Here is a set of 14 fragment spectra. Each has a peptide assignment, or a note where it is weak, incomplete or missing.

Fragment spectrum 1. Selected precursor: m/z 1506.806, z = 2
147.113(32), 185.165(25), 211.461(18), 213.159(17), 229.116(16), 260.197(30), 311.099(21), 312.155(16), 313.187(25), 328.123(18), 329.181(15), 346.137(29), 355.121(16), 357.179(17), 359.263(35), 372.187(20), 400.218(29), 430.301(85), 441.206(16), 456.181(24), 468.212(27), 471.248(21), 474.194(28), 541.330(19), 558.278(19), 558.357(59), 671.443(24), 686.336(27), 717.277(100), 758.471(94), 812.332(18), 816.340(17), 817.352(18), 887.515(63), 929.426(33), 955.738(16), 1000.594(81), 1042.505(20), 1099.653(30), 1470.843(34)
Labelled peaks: y7 = 758.471; y4 = 430.301; y9 = 1000.594; y8 = 887.515; y5 = 558.357; y3 = 359.263; y13 = 1470.843; b10 = 929.426; y1 = 147.113; y10 = 1099.653; y2 = 260.197; int SLQA = 400.218; b8 = 686.336; a2 = 185.165; int LQA = 313.187; y6 = 671.443; b6 = 471.248; b11 = 1042.505; b7 = 558.278; y5-NH3 = 541.330; b2 = 213.159; int DI = 229.116; int SLQ = 329.181
Proposed peptides: {"IVSGGGSQQDIAEAQVELEVLESLQAVLK isolated at M+2": "confident, 98%"}

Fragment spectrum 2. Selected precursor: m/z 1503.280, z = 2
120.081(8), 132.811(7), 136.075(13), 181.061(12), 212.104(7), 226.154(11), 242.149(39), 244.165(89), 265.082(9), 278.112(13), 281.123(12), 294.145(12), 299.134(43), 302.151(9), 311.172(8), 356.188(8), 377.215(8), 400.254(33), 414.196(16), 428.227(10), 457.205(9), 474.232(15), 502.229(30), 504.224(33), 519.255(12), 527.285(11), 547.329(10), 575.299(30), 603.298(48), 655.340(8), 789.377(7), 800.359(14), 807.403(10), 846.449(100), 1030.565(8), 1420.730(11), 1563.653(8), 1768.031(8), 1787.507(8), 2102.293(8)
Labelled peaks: y8 = 846.449; y2 = 244.165; int PAMFGV = 603.298; int NPS = 299.134; b3 = 242.149; int PAMFG = 504.224; y4 = 400.254; b5-NH3 = 502.229; int PSTGA = 414.196; b8-NH3 = 800.359; int YN = 278.112; Y immonium = 136.075; b5 = 519.255; int NPS-H2O = 281.123; y2-H2O = 226.154; F immonium = 120.081; y10 = 1030.565; int NP = 212.104
Proposed peptides: {"AGLYNPSNPSTGAIQIAFATALPAMFGVPK isolated at M+1": "unlikely, 35%", "AGLYNPSN(+0.98)PSTGAIQIAFATALPAMFGVPK": "unlikely, 20%", "AGLYNPSNPSTGAIQ(+0.98)IAFATALPAMFGVPK": "unlikely, 5%"}
The extra dalton could be deamidation or an isotope peak.

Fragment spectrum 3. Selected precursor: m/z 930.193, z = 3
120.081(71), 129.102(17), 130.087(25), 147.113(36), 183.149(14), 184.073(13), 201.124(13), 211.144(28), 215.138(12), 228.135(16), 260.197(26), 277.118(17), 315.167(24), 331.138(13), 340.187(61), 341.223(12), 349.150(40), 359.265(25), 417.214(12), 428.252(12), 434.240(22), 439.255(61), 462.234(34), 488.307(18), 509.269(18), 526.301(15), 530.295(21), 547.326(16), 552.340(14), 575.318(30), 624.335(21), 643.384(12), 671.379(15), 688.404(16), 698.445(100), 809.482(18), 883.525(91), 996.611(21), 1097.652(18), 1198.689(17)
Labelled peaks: y6 = 698.445; y8 = 883.525; F immonium = 120.081; int PLE = 340.187; int PLEV = 439.255; b3 = 349.150; y1 = 147.113; b4 = 462.234; b5 = 575.318; int PL = 211.144; y2 = 260.197; y1-NH3 = 130.087; y3 = 359.265; int SNL = 315.167; a4 = 434.240; y9 = 996.611; y10 = 1097.652; y7-NH3 = 809.482; y4 = 488.307; int FE = 277.118; y1-H2O = 129.102; b6 = 688.404; a5 = 547.326; int NL = 228.135; b6-NH3 = 671.379; int PL-CO = 183.149; int PLEVI = 552.340; int VT = 201.124; b3-H2O = 331.138; int SNLL = 428.252; int TL = 215.138
Proposed peptides: {"FSNLLLGAGLNLFEVTTLGQPLEVIK isolated at M+2": "possible, 50%", "FSNLLLGAGLN(+0.98)LFEVTTLGQPLEVIK isolated at M+1": "possible, 50%"}
The extra dalton could be deamidation or an isotope peak.

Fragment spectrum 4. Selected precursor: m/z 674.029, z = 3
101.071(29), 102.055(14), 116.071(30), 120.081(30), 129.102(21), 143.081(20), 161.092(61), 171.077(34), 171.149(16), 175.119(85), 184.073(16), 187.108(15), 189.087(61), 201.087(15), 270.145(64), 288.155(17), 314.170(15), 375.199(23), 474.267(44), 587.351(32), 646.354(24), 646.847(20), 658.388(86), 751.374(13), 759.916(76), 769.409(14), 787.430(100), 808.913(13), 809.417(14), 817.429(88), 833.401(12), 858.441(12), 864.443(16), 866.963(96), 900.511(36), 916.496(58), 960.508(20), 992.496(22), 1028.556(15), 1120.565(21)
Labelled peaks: nothing assigned
Proposed peptides: unknown

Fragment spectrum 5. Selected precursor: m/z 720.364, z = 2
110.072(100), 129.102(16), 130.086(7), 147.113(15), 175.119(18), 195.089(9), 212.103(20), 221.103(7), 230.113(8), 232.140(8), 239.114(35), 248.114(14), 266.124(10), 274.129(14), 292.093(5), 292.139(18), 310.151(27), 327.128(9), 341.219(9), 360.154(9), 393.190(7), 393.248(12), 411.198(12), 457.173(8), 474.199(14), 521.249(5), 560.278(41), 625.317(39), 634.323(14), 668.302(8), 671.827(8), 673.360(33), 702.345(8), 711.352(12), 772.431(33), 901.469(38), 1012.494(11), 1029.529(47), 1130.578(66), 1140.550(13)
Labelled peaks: H immonium = 110.072; y10 = 1130.578; y9 = 1029.529; y5 = 560.278; y11-H2O²⁺ = 625.317; y8 = 901.469; int TH = 239.114; y6 = 673.360; y7 = 772.431; b3 = 310.151; int TQ-H2O = 212.103; b3-H2O = 292.139; y1 = 175.119; y11²⁺ = 634.323; prec-H2O²⁺ = 711.352; b4 = 411.198; int TQ = 230.113; b6 = 668.302; y2 = 232.140; int TH-H2O = 221.103; b4-H2O = 393.190; b5-H2O = 521.249
Proposed peptides: {"ATHTQEVLGE(+14.02)QGR": "probable, 85%"}

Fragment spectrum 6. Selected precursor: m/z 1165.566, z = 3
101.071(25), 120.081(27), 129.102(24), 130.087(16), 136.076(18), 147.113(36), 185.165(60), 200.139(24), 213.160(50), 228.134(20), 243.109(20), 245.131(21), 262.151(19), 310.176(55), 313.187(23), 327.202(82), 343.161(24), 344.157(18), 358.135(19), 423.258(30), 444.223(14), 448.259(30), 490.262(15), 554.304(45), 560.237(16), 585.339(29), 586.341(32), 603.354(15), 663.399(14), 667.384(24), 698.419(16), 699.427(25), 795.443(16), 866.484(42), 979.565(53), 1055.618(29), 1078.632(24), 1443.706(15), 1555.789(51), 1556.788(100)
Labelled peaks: b3 = 327.202; a2 = 185.165; y2 = 310.176; y8 = 979.565; b2 = 213.160; y4 = 554.304; y7 = 866.484; y1 = 147.113; y3 = 423.258; F immonium = 120.081; Q immonium = 101.071; y1-H2O = 129.102; y9 = 1078.632; int NL-CO = 200.139; y5 = 667.384; int LAQ = 313.187; int IM = 245.131; int NQ = 243.109; int NL = 228.134; Y immonium = 136.076; int TNQ = 344.157; y6 = 795.443; y1-NH3 = 130.087; b14 = 1443.706
Proposed peptides: {"LVNLGC(+57.02)ATGHSSFVM(+15.99)SC(+57.02)SFTNQVLAQIMLYK isolated at M+2": "likely, 80%", "LVNLGC(+57.02)ATGHSSFVM(+15.99)SC(+57.02)SFTN(+0.98)QVLAQIMLYK isolated at M+1": "unlikely, 10%"}
The extra dalton could be deamidation or an isotope peak.

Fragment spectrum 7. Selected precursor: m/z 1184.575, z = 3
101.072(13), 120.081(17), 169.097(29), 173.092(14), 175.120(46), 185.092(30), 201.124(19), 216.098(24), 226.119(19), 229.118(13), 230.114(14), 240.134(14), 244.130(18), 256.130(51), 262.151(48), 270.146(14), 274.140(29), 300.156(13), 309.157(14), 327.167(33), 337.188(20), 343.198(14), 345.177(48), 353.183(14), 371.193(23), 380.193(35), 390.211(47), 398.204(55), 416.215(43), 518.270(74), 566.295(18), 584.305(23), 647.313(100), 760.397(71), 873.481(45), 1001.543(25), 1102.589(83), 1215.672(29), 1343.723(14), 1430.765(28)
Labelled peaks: y5 = 647.313; y9 = 1102.589; y4 = 518.270; y6 = 760.397; b5-H2O = 398.204; b3-H2O = 256.130; y2 = 262.151; b4 = 345.177; y3 = 390.211; y1 = 175.120; y7 = 873.481; b5 = 416.215; b4-H2O = 327.167; b2-H2O = 185.092; int AP = 169.097; y10 = 1215.672; b3 = 274.140; y12 = 1430.765; y8 = 1001.543; int SQ = 216.098; int LEQ = 371.193; b7 = 584.305; int APAP = 337.188; int SL = 201.124; int TAA-H2O = 226.119; int TAA = 244.130; b7-H2O = 566.295; int QIT = 343.198; int LEQ-H2O = 353.183; y11 = 1343.723; int TQ = 230.114; int TA = 173.092; int AAP = 240.134; int VE = 229.118; Q immonium = 101.072; int VEA = 300.156
Proposed peptides: {"TTAAAPAPASTAS(+79.97)PSSGNVEASLSQITQLLEQQSR isolated at M+2": "possible, 45%", "TTAAAPAPASTASPSSGNVEAS(+79.97)LSQITQLLEQQSR isolated at M+2": "unlikely, 15%", "TTAAAPAPAS(+79.97)TASPSSGNVEASLSQITQLLEQQSR isolated at M+2": "unlikely, 10%", "TTAAAPAPAST(+79.97)ASPSSGNVEASLSQITQLLEQQSR isolated at M+2": "unlikely, 5%"}
Same sequence; the site is what is uncertain.

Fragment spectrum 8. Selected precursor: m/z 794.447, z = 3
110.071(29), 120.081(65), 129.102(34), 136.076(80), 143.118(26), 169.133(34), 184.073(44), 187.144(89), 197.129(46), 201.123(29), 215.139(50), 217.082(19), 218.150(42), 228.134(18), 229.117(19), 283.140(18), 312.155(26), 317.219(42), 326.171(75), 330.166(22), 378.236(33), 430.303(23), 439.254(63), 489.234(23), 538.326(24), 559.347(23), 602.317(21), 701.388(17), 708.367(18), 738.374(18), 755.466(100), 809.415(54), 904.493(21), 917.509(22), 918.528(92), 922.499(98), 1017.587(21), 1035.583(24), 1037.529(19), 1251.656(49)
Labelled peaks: nothing assigned
Proposed peptides: none found

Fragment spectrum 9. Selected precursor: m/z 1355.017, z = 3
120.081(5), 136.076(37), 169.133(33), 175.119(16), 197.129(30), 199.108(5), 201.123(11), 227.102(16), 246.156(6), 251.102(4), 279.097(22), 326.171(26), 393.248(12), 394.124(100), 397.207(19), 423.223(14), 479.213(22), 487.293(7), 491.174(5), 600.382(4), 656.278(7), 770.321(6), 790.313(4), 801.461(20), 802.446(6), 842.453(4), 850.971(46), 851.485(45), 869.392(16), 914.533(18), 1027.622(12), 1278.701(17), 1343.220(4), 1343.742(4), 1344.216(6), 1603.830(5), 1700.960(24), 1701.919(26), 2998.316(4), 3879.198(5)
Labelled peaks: b3 = 394.124; y15²⁺ = 850.971; Y immonium = 136.076; int PV-CO = 169.133; int PV = 197.129; int DIP = 326.171; y15 = 1700.960; b2 = 279.097; y7 = 801.461; int PVEA = 397.207; y8 = 914.533; y1 = 175.119; int PE = 227.102; int VPEP = 423.223; y9 = 1027.622; int IS = 201.123; y4 = 487.293; y14²⁺ = 802.446; y2 = 246.156; F immonium = 120.081; int PE-CO = 199.108; y5 = 600.382; a2 = 251.102; y15-NH3²⁺ = 842.453; y24²⁺ = 1343.220
Proposed peptides: {"YDDIPVEASGDNVPEPVLTFSNPPLDNHLISNIQLAR isolated at M+3": "likely, 70%", "YDDIPVEASGDN(+0.98)VPEPVLTFSNPPLDNHLISNIQLAR isolated at M+2": "unlikely, 15%"}
The extra dalton could be deamidation or an isotope peak.

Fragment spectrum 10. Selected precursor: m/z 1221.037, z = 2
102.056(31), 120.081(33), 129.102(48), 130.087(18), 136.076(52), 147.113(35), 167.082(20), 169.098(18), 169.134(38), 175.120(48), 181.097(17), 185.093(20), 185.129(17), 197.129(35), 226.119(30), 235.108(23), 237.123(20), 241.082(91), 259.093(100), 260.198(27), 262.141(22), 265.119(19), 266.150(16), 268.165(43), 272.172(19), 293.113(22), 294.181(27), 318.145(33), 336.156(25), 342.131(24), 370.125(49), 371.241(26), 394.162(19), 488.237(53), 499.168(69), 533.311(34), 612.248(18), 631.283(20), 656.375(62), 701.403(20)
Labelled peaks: nothing assigned
Proposed peptides: none found

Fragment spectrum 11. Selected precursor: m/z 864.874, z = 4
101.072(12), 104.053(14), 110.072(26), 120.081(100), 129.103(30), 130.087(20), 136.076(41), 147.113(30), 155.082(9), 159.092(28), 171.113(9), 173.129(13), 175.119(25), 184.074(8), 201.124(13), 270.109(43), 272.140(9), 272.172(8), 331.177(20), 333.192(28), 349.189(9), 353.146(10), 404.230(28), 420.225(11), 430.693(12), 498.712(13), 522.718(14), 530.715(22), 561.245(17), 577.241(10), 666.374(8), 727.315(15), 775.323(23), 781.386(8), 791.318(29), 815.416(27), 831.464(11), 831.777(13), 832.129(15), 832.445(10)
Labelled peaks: F immonium = 120.081; int PGD = 270.109; Y immonium = 136.076; y1-H2O = 129.103; y1 = 147.113; b7-H3PO4 = 791.318; y2 = 333.192; y3 = 404.230; W immonium = 159.092; H immonium = 110.072; b10-H3PO4²⁺ = 530.715; y1-NH3 = 130.087; M immonium = 104.053; int SL-CO = 173.129; int SL = 201.124; Q immonium = 101.072; b5 = 577.241; int PG = 155.082; int GL = 171.113; b2 = 272.140; y6 = 781.386
Proposed peptides: {"DRTGM(+15.99)MT(+79.97)PGDFASLQESHEGLSTEDYVAWK isolated at M+2": "possible, 50%", "DRTGMM(+15.99)T(+79.97)PGDFASLQESHEGLSTEDYVAWK isolated at M+2": "unlikely, 30%"}
Same sequence; the site is what is uncertain.

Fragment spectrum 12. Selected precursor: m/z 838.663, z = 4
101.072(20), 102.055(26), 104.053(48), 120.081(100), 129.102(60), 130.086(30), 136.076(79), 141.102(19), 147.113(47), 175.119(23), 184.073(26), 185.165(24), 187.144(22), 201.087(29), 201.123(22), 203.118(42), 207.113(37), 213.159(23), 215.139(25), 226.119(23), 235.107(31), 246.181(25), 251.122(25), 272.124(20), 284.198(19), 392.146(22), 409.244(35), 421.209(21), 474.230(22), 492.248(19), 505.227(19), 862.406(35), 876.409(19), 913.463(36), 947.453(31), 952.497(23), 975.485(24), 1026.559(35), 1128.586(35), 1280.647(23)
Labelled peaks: F immonium = 120.081; Y immonium = 136.076; y1-H2O = 129.102; M immonium = 104.053; y1 = 147.113; a2 = 207.113; y7 = 913.463; y3 = 409.244; y8 = 1026.559; b9 = 947.453; b2 = 235.107; y1-NH3 = 130.086; int AE = 201.087; E immonium = 102.055; y2 = 246.181; y16²⁺ = 952.497; int FED = 392.146; int PPPE = 421.209; Q immonium = 101.072; int AAE = 272.124; int PPPEA = 492.248; int LFED = 505.227; b8 = 876.409
Proposed peptides: {"AYVNEEVAAAEAMPPPEANQQILFEDIYVK isolated at M+2": "probable, 85%"}

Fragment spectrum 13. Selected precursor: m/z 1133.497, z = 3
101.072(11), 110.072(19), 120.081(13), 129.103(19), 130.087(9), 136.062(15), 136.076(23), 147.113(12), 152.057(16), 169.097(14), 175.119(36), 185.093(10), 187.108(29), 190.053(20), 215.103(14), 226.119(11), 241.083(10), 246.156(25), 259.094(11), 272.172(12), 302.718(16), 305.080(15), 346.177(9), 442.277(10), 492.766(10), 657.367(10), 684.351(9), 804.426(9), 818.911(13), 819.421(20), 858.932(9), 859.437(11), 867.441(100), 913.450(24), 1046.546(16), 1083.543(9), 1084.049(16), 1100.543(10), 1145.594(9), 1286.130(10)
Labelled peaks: y15²⁺ = 867.441; y1 = 175.119; a2 = 187.108; H immonium = 110.072; y9 = 1046.546; b2 = 215.103; y14²⁺ = 818.911; F immonium = 120.081; Q immonium = 101.072; int EE = 259.094; y15-NH3²⁺+i = 859.437; int PQ = 226.119; int EE-H2O = 241.083; y4 = 442.277; y6 = 657.367; y15-NH3²⁺ = 858.932; y10 = 1145.594; y7 = 804.426
Proposed peptides: {"DVEETS(+79.97)QVNSLEAT(+79.97)PPQEHVNQFSQGPLR isolated at M+2": "unlikely, 20%", "DVEET(+79.97)SQVNSLEAT(+79.97)PPQEHVNQFSQGPLR isolated at M+2": "unlikely, 20%", "DVEETS(+79.97)QVNS(+79.97)LEATPPQEHVNQFSQGPLR isolated at M+2": "unlikely, 15%", "DVEET(+79.97)SQVNS(+79.97)LEATPPQEHVNQFSQGPLR isolated at M+2": "unlikely, 10%"}
Same sequence; the site is what is uncertain.

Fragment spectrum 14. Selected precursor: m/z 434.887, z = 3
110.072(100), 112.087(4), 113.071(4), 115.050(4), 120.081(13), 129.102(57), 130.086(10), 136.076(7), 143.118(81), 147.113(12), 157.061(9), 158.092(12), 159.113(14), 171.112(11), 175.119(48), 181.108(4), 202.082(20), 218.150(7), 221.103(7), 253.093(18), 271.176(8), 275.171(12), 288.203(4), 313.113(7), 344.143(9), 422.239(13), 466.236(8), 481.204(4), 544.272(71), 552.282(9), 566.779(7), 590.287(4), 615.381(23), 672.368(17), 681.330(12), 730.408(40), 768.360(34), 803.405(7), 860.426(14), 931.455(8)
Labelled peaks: a2 = 143.118; y4 = 544.272; y1 = 175.119; y5 = 672.368; y7 = 860.426; y1-NH3 = 158.092; b2 = 171.112; y8 = 931.455; y8²⁺ = 466.236; y6 = 803.405; y10²⁺ = 566.779; R-NH3 immonium = 112.087
Proposed peptides: {"GISNAGMKPE(+14.02)ER": "possible, 45%", "GISNAGMKPEE(+14.02)R": "possible, 45%"}
Same sequence; the site is what is uncertain.

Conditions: The sample was prepared from Neurospora crassa. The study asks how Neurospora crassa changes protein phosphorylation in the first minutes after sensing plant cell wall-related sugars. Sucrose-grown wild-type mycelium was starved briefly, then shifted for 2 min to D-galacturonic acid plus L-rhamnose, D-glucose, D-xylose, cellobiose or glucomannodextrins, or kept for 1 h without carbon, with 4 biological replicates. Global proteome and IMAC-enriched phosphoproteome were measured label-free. Proteins were digested with trypsin. For these measurements the instrument was Q Exactive.